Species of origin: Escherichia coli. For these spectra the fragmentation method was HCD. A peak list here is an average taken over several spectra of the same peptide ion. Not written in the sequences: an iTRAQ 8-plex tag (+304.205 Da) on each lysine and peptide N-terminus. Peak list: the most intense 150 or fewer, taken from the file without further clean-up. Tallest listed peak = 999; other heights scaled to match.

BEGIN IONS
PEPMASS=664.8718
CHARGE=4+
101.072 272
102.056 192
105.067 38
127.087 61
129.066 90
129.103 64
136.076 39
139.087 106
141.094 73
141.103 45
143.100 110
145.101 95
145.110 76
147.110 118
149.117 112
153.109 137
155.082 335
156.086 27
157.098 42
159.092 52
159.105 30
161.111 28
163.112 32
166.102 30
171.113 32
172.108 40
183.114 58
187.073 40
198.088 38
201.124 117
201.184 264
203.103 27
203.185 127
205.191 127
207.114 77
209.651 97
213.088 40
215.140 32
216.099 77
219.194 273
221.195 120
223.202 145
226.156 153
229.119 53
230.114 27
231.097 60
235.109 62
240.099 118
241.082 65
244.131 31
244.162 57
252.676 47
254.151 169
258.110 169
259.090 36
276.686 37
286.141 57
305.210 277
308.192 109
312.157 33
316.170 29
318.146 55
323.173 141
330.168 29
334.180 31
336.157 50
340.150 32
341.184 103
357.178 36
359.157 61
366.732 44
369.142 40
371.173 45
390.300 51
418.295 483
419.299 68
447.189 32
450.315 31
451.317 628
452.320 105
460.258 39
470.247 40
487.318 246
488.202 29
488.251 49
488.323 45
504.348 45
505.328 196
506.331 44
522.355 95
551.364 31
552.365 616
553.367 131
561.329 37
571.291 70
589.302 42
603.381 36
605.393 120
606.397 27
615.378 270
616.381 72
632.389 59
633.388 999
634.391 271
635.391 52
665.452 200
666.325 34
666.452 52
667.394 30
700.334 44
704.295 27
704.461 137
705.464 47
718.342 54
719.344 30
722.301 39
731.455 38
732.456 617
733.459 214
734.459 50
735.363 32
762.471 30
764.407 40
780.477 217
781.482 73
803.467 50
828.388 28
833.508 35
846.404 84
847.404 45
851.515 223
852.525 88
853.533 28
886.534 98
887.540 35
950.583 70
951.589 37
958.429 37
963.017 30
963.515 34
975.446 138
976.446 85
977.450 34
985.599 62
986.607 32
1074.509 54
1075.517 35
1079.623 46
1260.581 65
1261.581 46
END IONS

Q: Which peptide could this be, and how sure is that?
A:
#1 LSQVPGVSFTEQEVADLTK, 0.99

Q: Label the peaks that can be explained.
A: 451.317 = y1 | 552.365 = y2 | 276.686 = y2(2+) | 780.477 = y4 | 851.515 = y5 | 950.583 = y6 | 1079.623 = y7 | 963.017 = y15(2+) | 418.295 = b1 | 505.328 = b2 | 633.388 = b3 | 732.456 = b4 | 886.534 = b6 | 985.599 = b7 | 762.471 = y4-18 | 833.508 = y5-18 | 487.318 = b2-18 | 615.378 = b3-18 | 390.300 = a1 | 605.393 = a3 | 704.461 = a4 | 127.087 = PG-28 internal | 129.103 = GV-28 internal | 155.082 = PG internal | 157.098 = GV internal | 171.113 = VA internal | 187.073 = AD internal | 198.088 = SQ-18 internal | 201.124 = EV-28 internal | 203.103 = TE-28 internal | 207.114 = SF-28 internal | 213.088 = TE-18 internal | 215.140 = LT internal | 216.099 = SQ internal | 229.119 = EV internal | 230.114 = EQ-28 internal | 231.097 = TE internal | 235.109 = SF internal | 240.099 = EQ-18 internal | 244.131 = GVS internal | 254.151 = VPG internal | 258.110 = EQ internal | 286.141 = VAD internal | 312.157 = DLT-18 internal | 316.170 = VSF-18 internal | 318.146 = SFT-18 internal | 330.168 = DLT internal | 334.180 = VSF internal | 336.157 = SFT internal | 341.184 = PGVS internal | 357.178 = QEV internal | 359.157 = TEQ internal | 488.202 = TEQE internal | 488.251 = PGVSF internal | 589.302 = PGVSFT internal | 101.072 = imm Q | 102.056 = imm E | 305.210 = cleaved tag | 156.086 = PG internal isotope | 419.299 = b1 isotope | 452.320 = y1 isotope | 488.323 = b2-18 isotope | 506.331 = b2 isotope | 553.367 = y2 isotope | 606.397 = a3 isotope | 616.381 = b3-18 isotope | 634.391 = b3 isotope | 635.391 = b3 2nd isotope | 705.464 = a4 isotope | 733.459 = b4 isotope | 734.459 = b4 2nd isotope | 781.482 = y4 isotope | 852.525 = y5 isotope | 853.533 = y5 2nd isotope | 887.540 = b6 isotope | 951.589 = y6 isotope | 963.515 = y15(2+) isotope | 986.607 = b7 isotope

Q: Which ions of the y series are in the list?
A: y1, y2, y4, y5, y6, y7 and y15.

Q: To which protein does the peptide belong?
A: Malate dehydrogenase (mdh, P61889), residues 186 to 204.

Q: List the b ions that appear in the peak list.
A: b1, b2, b3, b4, b6 and b7.

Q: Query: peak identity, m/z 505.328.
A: For m/z 505.328, the assignment is b2: the first 2 residues (LS), charge 1+.